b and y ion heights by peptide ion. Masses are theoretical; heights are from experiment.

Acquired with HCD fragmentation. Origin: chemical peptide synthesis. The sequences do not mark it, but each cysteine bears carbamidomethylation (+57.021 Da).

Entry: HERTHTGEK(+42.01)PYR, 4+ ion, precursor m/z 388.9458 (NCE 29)
175.119 25 y1
218.121 16 y3++
267.109 4 b2
303.174 1 y4++
331.162 9 b5++
338.182 22 y2
367.695 2 y5++
373.516 2 b9+++
381.686 9 b6++
410.196 15 b7++
423.210 2 b3
435.235 100 y3
474.718 40 b8++
524.258 2 b4
559.771 3 b9++
605.341 2 y4
661.316 9 b5
948.428 2 b8

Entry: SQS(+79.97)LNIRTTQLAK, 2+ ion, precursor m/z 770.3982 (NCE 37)
147.113 87 y1
216.098 47 b2
218.150 100 y2
331.198 34 y6++
331.234 30 y3
579.354 16 y10++
661.388 15 y6
817.489 23 y7
930.573 13 y8
1044.616 40 y9
1157.700 36 y10

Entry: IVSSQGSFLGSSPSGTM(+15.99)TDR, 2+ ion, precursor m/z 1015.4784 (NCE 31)
175.119 22 y1
213.160 25 b2
290.146 5 y2
300.192 9 b3
391.194 9 y3
515.282 3 b5
538.229 6 y4
572.304 4 b6
639.277 4 y5
659.336 4 b7
696.298 10 y6
783.330 6 y7
806.404 6 b8
880.383 63 y8
919.488 5 b9
967.415 38 y9
1054.447 28 y10
1111.468 100 y11
1224.552 42 y12
1371.621 24 y13
1458.653 15 y14
1515.674 31 y15
1643.733 4 y16
1817.797 6 y18

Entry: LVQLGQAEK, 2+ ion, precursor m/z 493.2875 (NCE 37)
147.113 29 y1
213.160 41 b2
276.155 28 y2
341.218 24 b3
347.193 60 y3
475.251 11 y4
532.273 100 y5
645.357 62 y6
773.415 28 y7
872.484 10 y8

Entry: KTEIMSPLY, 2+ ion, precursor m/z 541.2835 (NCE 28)
182.081 94 y1
230.150 2 b2
295.165 11 y2
345.678 3 b6++
359.193 3 b3
392.218 26 y3
394.205 11 b7++
472.277 9 b4
479.250 17 y4
603.317 18 b5
610.291 3 y5
690.349 65 b6
723.375 5 y6
787.402 14 b7
900.486 100 b8

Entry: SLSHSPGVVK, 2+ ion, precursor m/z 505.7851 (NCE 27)
147.113 25 y1
201.123 21 b2
246.181 16 y2
288.155 5 b3
362.211 33 y7++
383.198 3 b8++
402.271 1 y4
405.727 100 y8++
425.214 8 b4
462.269 10 y9++
499.324 18 y5
512.246 15 b5
586.356 25 y6
666.321 2 b7
723.415 9 y7
765.389 15 b8
810.447 23 y8
864.457 11 b9